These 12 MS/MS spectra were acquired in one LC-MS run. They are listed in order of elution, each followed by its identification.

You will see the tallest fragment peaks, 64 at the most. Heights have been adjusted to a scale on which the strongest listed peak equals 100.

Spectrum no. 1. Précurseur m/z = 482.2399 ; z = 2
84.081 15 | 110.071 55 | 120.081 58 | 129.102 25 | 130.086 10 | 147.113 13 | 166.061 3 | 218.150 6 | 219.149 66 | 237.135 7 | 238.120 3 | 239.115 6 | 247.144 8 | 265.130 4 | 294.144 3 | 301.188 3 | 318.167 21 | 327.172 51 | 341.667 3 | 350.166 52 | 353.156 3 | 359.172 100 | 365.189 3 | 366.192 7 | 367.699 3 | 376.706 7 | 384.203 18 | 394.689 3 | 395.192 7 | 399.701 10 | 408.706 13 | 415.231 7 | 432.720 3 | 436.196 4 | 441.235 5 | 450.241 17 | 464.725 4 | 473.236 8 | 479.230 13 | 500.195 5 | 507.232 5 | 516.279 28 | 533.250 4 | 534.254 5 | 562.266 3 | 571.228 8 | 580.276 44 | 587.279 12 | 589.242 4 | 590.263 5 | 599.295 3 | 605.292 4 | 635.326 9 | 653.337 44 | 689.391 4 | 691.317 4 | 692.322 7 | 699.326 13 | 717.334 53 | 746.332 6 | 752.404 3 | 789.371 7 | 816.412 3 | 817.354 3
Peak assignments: y6 2+ at 359.17, a2 at 219.15, imm F at 120.08, imm H at 110.07, y6 at 717.33, y6-H2O 2+ at 350.17, y6-CH4SO 2+ at 327.17, y6-CH4SO at 653.34, y5 at 580.28, y5-CH4SO at 516.28, y1-H2O at 129.10, b3 at 384.20, p-CH4SO 2+ at 450.24, imm K-NH3 at 84.08, y1 at 147.11, y7 2+ at 408.71, y4 at 479.23, y6-H2O at 699.33, y7-H2O 2+ at 399.70, y1-NH3 at 130.09, p-H2O 2+ at 473.24, b2 at 247.14, y4-CH4SO at 415.23, y7-CH4SO 2+ at 376.71, b3-H2O at 366.19, VH internal at 237.14, HT internal at 239.12, y2 at 218.15, b6 at 746.33, HTNM(ox) internal at 500.20, y7-CH4SO at 752.40, HTN internal at 353.16, y5-H2O at 562.27, y3 at 365.19, y7 at 816.41, y3-CH4SO at 301.19, b5 at 599.30
Potential peptides:
  FVHTNM(ox)AK - very high
Precursor error: +0.9 ppm
Residues whose order the peaks leave open: none

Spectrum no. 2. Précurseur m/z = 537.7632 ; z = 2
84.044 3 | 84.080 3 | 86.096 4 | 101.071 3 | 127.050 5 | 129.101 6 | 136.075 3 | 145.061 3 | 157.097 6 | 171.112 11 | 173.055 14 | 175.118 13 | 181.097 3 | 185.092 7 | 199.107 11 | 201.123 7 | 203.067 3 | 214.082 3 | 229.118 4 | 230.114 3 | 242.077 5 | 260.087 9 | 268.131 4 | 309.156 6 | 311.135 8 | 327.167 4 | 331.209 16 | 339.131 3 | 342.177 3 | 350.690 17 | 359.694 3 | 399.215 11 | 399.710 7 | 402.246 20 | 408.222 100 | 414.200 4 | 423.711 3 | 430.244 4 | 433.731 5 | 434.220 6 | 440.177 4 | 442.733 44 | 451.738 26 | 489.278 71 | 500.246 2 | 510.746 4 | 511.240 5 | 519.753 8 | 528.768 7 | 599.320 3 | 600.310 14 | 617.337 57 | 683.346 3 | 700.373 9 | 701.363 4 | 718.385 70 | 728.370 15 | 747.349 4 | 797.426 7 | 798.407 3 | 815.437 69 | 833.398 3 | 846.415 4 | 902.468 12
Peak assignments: y8 2+ at 408.22, y5 at 489.28, y7 at 718.39, y8 at 815.44, y6 at 617.34, y9-H2O 2+ at 442.73, y9 2+ at 451.74, y4 at 402.25, y7-H2O 2+ at 350.69, y3 at 331.21, b2 at 173.06, y6-NH3 at 600.31, y1 at 175.12, y9 at 902.47, y8-H2O 2+ at 399.22, PT internal at 199.11, PT-CO internal at 171.11, b3 at 260.09, y7-H2O at 700.37, y8-NH3 2+ at 399.71, SP internal at 185.09, y8-H2O at 797.43, PTQ-H2O internal at 309.16, GV internal at 157.10, GV-CO internal at 129.10, b3-H2O at 242.08, b5-H2O at 440.18, PTQ internal at 327.17, y7-NH3 at 701.36, SPTQ internal at 414.20, TQ internal at 230.11, a2 at 145.06, PT-H2O internal at 181.10, imm Q at 101.07, y6-H2O at 599.32, y7 2+ at 359.69, y8-NH3 at 798.41, b4-H2O at 339.13, imm Q-NH3 at 84.04, DS internal at 203.07, y10-H2O 2+ at 500.25
Potential peptides:
  GDSPTQSAGVR - very high
Precursor error: +1.6 ppm
Residues whose order the peaks leave open: G1-D2, G9-V10

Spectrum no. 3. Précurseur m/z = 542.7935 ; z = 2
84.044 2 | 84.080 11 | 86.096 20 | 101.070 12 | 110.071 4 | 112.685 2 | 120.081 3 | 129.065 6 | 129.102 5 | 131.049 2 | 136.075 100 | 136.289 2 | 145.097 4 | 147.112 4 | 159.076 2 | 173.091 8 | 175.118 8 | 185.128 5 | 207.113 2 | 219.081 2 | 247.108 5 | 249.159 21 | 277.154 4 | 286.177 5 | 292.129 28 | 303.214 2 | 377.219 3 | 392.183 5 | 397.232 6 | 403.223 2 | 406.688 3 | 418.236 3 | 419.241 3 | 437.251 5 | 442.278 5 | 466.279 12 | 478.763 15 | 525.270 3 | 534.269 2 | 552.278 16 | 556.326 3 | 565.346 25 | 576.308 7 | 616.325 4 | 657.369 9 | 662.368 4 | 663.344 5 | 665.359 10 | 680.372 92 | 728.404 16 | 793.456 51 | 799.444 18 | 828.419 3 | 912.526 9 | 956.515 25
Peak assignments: imm Y at 136.08, y5 at 680.37, y6 at 793.46, b3 at 292.13, y4 at 565.35, y7 at 956.52, YI-CO internal at 249.16, imm L/I at 86.10, y7 2+ at 478.76, a2 at 101.07, y3 at 466.28, imm K-NH3 at 84.08, y6 2+ at 397.23, b2 at 129.07, y1-H2O at 129.10, YID internal at 392.18, y5-NH3 at 663.34, y1 at 147.11, y5-H2O at 662.37, YI internal at 277.15, VYR internal at 419.24, DVYR internal at 534.27, y2 at 303.21
Potential peptides:
  GAYIDVYRK - very high
Precursor error: +1.1 ppm
Residues whose order the peaks leave open: G1-A2

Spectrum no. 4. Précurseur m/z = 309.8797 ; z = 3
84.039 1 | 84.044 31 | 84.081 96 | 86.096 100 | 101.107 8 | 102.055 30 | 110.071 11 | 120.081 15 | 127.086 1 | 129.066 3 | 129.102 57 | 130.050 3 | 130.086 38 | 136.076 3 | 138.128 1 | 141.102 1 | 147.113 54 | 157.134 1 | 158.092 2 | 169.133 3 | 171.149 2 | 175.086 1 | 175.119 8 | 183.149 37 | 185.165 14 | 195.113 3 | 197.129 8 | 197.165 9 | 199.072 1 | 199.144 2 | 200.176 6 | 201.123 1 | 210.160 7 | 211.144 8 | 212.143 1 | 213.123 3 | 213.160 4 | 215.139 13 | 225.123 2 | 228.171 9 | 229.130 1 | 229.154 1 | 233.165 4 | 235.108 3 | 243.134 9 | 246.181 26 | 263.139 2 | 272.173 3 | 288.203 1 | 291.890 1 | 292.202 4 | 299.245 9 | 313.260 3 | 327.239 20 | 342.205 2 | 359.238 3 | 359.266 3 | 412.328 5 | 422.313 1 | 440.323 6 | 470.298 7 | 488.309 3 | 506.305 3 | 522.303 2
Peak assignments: imm L/I at 86.10, imm K-NH3 at 84.08, y1-H2O at 129.10, y1 at 147.11, y1-NH3 at 130.09, imm E-H2O at 84.04, imm E at 102.06, y2 at 246.18, b3 at 327.24, VL-CO internal at 185.17, LE-CO internal at 215.14, b2 at 228.17, a3 at 299.25, LE internal at 243.13, b2-NH3 at 211.14, a1 at 101.11, b2-H2O at 210.16, y4-H2O at 470.30, a2 at 200.18, b4 at 440.32, a4 at 412.33, VL internal at 213.16, y4 at 488.31, y3 at 359.27, LE-H2O internal at 225.12, VV-CO internal at 171.15, VV internal at 199.14, VLE internal at 342.21, b4-H2O at 422.31, y2-NH3 at 229.15
Potential peptides:
  KVVLEIVK - very high
Precursor error: +0.9 ppm
Residues whose order the peaks leave open: K1-V2

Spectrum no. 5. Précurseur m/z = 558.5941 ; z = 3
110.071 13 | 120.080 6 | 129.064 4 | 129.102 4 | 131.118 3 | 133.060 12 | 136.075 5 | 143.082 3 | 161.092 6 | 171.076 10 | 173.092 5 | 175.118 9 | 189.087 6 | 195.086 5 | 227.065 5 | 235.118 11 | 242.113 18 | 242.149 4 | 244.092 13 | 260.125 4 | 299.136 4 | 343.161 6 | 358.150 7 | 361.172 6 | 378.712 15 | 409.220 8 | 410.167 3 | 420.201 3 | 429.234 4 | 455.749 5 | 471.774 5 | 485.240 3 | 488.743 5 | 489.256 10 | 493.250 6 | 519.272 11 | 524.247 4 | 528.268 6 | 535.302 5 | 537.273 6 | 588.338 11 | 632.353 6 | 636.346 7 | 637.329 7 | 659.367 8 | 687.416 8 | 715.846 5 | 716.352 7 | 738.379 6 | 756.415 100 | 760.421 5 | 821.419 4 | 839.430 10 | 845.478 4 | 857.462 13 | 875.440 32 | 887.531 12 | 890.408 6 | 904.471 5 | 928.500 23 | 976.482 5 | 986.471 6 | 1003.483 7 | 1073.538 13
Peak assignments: y9 at 1073.54, imm H at 110.07, b2 at 244.09, y7 at 839.43, y1 at 175.12, y3 at 409.22, y12 2+ M+1 at 716.35, YGH internal at 358.15, y5 at 637.33, imm F at 120.08, y9-H2O 2+ at 528.27, y6 at 738.38, y9 2+ at 537.27, y12 2+ at 715.85, y8 at 976.48, imm Y at 136.08, y8 2+ at 488.74, b2-NH3 at 227.07, y4 at 524.25, y7-H2O at 821.42
Potential peptides:
  DQYGHPHTTLDFSR - very high
Precursor error: +0.6 ppm
Residues whose order the peaks leave open: D1-Q2, Y3-H5, F12-S13
Likely also present: STATPAVWQR [z=2] - b2 at 189.09, b3 at 260.13, b4 at 361.17, y3 at 489.26, y5 at 659.37, y6 at 756.42, y7 at 857.46, y8 at 928.50

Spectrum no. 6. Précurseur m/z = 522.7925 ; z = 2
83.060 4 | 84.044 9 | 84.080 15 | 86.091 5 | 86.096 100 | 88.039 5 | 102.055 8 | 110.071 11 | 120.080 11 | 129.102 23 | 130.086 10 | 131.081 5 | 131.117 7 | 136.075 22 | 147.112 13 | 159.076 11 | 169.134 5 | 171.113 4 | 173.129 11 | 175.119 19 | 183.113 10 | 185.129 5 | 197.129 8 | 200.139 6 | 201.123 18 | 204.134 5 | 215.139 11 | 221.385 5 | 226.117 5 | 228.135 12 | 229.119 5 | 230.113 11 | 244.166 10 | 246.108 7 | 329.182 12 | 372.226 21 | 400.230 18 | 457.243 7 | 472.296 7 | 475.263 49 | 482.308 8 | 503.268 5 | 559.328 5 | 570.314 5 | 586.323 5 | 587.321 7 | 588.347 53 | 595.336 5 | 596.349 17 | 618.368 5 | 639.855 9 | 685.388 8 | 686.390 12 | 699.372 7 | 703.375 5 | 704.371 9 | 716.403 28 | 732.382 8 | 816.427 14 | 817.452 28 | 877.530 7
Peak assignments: imm L/I at 86.10, y6 at 588.35, y5 at 475.26, y7 at 716.40, y8 at 817.45, y1 at 175.12, y4-H2O at 400.23, b4 at 329.18, b3 at 228.14, TQ internal at 230.11, IT internal at 215.14, imm Q-NH3 at 84.04, IT-H2O internal at 197.13, y7-NH3 at 699.37, b5 at 457.24, a3 at 200.14, GI internal at 171.11
Potential peptides:
  GGITQLGGVSR - very high
Precursor error: -1.8 ppm
Residues whose order the peaks leave open: G1-I3, G7-S10

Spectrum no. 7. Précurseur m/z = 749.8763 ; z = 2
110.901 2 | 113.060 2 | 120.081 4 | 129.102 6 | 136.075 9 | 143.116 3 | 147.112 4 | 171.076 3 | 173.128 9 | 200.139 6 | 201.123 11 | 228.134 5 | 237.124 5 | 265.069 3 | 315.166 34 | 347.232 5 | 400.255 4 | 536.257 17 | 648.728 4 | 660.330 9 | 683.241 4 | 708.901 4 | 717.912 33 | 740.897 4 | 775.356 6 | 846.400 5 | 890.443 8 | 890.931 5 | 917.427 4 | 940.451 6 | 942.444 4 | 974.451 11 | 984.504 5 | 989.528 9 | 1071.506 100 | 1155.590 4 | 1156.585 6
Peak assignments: y10 at 1071.51, b3 at 315.17, y10 2+ at 536.26, b2 at 201.12, y9 at 974.45, a2 at 173.13, y5 at 660.33, y6 at 775.36, IN-CO internal at 200.14, IN internal at 228.13, y7 at 846.40, y8 at 917.43
Potential peptides:
  SINLPGAADNELER - very high
Precursor error: -2.9 ppm
Residues whose order the peaks leave open: S1-I2, N10-R14

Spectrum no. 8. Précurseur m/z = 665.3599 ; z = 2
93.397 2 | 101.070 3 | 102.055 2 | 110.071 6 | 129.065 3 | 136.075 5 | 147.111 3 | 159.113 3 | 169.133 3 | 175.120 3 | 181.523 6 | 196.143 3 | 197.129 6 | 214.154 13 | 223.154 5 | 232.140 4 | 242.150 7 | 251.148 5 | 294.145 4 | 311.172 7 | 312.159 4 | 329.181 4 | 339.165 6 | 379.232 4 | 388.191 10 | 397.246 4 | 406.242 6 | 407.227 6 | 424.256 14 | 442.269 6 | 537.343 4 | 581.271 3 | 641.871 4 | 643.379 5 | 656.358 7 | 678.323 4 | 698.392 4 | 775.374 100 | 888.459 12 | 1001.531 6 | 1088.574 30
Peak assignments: y7 at 775.37, y10 at 1088.57, b4-H2O at 424.26, a2 at 214.15, y8 at 888.46, y7 2+ at 388.19, p-H2O 2+ at 656.36, b3-H2O at 311.17, b2 at 242.15, b4 at 442.27, y9 at 1001.53, imm Y at 136.08, b5-H2O at 537.34, y2 at 232.14, y6 at 678.32, b3-NH3 at 312.16, b3 at 329.18, y5 at 581.27, y1 at 175.12, a1 at 101.07, imm E at 102.06
Potential peptides:
  QISLIPPGYEGR - very high
Precursor error: -2.7 ppm
Residues whose order the peaks leave open: Q1-I2, G8-E10

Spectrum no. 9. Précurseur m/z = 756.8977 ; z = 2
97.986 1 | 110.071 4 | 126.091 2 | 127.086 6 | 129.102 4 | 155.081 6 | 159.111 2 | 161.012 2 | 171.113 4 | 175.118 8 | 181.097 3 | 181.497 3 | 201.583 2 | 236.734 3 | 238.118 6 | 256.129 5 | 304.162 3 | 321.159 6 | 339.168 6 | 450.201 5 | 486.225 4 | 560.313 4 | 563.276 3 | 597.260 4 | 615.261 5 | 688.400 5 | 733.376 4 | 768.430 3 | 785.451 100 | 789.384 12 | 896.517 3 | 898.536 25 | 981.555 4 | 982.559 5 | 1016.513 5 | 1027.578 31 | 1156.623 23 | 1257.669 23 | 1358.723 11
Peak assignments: y7 at 785.45, y9 at 1027.58, y8 at 898.54, y10 at 1156.62, y11 at 1257.67, y12 at 1358.72, y1 at 175.12, b2 at 155.08, b3-H2O at 238.12, a2 at 127.09, b4-H2O at 339.17, b6 at 615.26, b3 at 256.13, y6 at 688.40, b5 at 486.23, y7-NH3 at 768.43, y2 at 304.16
Potential peptides:
  GPTTEEIPSALLER - very high
Precursor error: -1.5 ppm
Residues whose order the peaks leave open: G1-P2, S9-L12

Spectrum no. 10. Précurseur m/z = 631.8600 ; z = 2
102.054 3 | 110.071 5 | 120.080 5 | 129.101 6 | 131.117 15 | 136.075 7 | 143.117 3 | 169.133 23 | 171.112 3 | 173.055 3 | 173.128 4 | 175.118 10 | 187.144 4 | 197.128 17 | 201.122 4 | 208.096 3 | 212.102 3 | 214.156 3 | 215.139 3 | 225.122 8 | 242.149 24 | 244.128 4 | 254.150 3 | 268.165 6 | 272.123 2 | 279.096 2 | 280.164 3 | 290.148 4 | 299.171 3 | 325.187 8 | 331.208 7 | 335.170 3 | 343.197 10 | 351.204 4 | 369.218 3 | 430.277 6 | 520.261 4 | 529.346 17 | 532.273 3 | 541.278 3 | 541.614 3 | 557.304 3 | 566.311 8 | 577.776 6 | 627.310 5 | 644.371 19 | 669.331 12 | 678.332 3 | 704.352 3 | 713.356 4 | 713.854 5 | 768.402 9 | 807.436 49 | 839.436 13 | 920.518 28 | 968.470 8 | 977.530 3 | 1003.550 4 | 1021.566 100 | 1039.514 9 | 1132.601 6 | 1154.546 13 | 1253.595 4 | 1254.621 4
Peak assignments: y9 at 1021.57, y7 at 807.44, y8 at 920.52, b2 at 242.15, y6 at 644.37, y5 at 529.35, TL-H2O internal at 197.13, b3 at 343.20, y1 at 175.12, b3-H2O at 325.19, y10-H2O 2+ at 566.31, b2-NH3 at 225.12, y3 at 331.21, imm Y at 136.08, y10-NH3 at 1132.60, y4 at 430.28, y9-H2O at 1003.55, TL-CO internal at 187.14, TL internal at 215.14, a2 at 214.16, YD internal at 279.10
Potential peptides:
  LQTLYDVVGVR - very high
Precursor error: +1.9 ppm
Residues whose order the peaks leave open: L1-Q2, G9-V10

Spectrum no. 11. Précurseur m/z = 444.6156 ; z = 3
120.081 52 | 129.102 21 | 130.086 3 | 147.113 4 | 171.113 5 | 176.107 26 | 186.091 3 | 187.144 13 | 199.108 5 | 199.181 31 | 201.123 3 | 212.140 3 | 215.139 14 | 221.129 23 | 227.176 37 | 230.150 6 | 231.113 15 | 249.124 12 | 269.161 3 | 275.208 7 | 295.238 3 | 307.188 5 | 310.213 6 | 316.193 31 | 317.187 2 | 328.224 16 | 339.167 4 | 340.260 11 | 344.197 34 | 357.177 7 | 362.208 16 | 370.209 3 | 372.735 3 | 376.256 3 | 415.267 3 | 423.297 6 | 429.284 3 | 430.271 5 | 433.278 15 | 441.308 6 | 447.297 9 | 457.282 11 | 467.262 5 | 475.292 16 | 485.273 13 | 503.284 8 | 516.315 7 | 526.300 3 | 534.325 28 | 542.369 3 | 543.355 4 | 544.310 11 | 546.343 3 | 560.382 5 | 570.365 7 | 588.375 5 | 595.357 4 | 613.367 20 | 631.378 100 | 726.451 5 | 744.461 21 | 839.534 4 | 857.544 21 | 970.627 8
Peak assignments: y6 at 631.38, imm F at 120.08, LL internal at 227.18, b3-H2O at 344.20, y6 2+ at 316.19, LL-CO internal at 199.18, y5 at 534.33, a2 at 221.13, y1-H2O at 129.10, y7 at 744.46, y8 at 857.54, y6-H2O at 613.37, b3 at 362.21, b4 at 475.29, TLL internal at 328.22, y4 at 433.28, b2-H2O at 231.11, TL internal at 215.14, PTGTK internal at 485.27, TL-CO internal at 187.14, b2 at 249.12, b4-H2O at 457.28, LLL internal at 340.26, a4 at 447.30, y9 at 970.63, b5-H2O at 570.37, PTGT internal at 357.18, y5-H2O at 516.32, y2 at 275.21, TLLL internal at 441.31, TLL-H2O internal at 310.21, TK internal at 230.15, y7-H2O at 726.45, y6-H2O 2+ at 307.19, PT-CO internal at 171.11, a5 at 560.38, PT internal at 199.11, b5 at 588.38, y8-H2O at 839.53, y1 at 147.11, y4-H2O at 415.27, y7 2+ at 372.74, y3 at 376.26, TK-H2O internal at 212.14, y1-NH3 at 130.09
Potential peptides:
  FTLLLLPTGTKK - very high
Precursor error: +1.9 ppm
Residues whose order the peaks leave open: F1-T2

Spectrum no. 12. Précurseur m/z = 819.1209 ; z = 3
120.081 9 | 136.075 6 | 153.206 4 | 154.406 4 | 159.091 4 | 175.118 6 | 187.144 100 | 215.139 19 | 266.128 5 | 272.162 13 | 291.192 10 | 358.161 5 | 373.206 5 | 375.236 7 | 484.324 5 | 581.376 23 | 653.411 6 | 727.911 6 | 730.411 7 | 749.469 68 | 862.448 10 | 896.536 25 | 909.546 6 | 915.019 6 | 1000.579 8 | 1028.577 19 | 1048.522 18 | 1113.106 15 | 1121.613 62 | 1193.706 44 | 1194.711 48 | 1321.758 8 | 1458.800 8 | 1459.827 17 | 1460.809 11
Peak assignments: a2 at 187.14, y7 at 749.47, y11 M+1 at 1194.71, y11 at 1193.71, y8 at 896.54, y5 at 581.38, b2 at 215.14, b3 at 272.16, y5 2+ at 291.19, imm F at 120.08, y13 at 1458.80, y12 at 1321.76, y7 2+ at 375.24, y1 at 175.12, y4 at 484.32
Potential peptides:
  TIGEGGIQLQHQPTVFPAPPVLR - high
Precursor error: +1.0 ppm
Residues whose order the peaks leave open: T1-I2, E4-Q10, P13-V15, P17-A18, P20-L22

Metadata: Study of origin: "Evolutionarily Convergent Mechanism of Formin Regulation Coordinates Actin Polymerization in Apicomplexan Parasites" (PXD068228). Sample from Toxoplasma gondii ME49. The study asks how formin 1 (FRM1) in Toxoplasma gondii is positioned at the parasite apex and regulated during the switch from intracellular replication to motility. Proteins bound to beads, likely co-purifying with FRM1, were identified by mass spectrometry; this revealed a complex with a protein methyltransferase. Conditions of this sample: strain: ME49; extract: in-gel tryptic digest. For digestion, trypsin was used. Tandem mass spectra were obtained on Orbitrap Eclipse.